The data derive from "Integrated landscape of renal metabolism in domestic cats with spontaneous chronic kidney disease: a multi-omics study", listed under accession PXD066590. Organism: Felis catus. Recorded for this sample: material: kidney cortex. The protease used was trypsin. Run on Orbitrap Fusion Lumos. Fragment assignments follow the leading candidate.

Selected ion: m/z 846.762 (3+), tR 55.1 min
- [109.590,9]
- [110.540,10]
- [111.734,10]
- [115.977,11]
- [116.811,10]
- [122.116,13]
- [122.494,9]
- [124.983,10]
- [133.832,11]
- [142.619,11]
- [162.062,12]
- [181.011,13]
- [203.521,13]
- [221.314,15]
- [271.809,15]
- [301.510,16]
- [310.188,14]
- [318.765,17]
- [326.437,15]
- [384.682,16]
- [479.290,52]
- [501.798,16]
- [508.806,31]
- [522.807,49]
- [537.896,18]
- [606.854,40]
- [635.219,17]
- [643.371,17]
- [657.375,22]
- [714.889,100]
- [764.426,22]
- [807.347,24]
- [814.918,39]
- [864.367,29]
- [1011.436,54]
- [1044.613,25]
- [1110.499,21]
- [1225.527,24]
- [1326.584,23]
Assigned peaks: 714.889 [b10^2+]; 1011.436 [y9]; 479.290 [b5^2+]; 522.807 [b6^2+]; 606.854 [b8^2+]; 864.367 [y8]; 1044.613 [b6]; 1225.527 [y11]; 807.347 [y7]; 1326.584 [y12]; 764.426 [b11^2+]; 657.375 [b9^2+]; 1110.499 [y10]
Best candidate: [+229.1629]-K[+229.1629]GSPESPATDVFGSTEEGER [0.90]
Theoretical neutral mass: 2537.2651 Da
Backbone bonds with an ion: 8 of 19
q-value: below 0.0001
Protein: PCI domain-containing protein (PSMD12, A0ABI8A307)
Position in protein: 412-431
Protein's organism: Felis catus